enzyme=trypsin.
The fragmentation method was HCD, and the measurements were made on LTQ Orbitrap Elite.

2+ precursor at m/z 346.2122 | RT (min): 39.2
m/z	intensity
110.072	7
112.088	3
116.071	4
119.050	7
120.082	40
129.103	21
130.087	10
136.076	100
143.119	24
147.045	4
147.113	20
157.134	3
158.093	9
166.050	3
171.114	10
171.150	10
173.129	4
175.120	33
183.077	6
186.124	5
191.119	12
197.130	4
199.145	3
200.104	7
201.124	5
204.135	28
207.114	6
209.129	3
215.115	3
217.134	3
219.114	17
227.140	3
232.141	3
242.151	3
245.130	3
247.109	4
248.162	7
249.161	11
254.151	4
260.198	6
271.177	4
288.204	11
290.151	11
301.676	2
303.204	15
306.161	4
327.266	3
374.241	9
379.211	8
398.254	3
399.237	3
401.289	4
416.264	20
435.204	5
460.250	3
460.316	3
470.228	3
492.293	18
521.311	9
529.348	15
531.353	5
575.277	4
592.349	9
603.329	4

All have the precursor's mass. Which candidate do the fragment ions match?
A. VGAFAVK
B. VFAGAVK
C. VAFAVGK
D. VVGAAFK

Answer: C

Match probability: 0.99
Interpreted peaks: 120.082 = Imm-F, 129.103 = y1-H2O, 130.087 = y1-NH3, 143.119 = a2, 147.113 = y1, 171.114 = b2, 186.124 = y2-H2O, 204.135 = y2, 290.151 = internal-AFA, 303.204 = y3, 374.241 = y4, 521.311 = y5, 592.349 = y6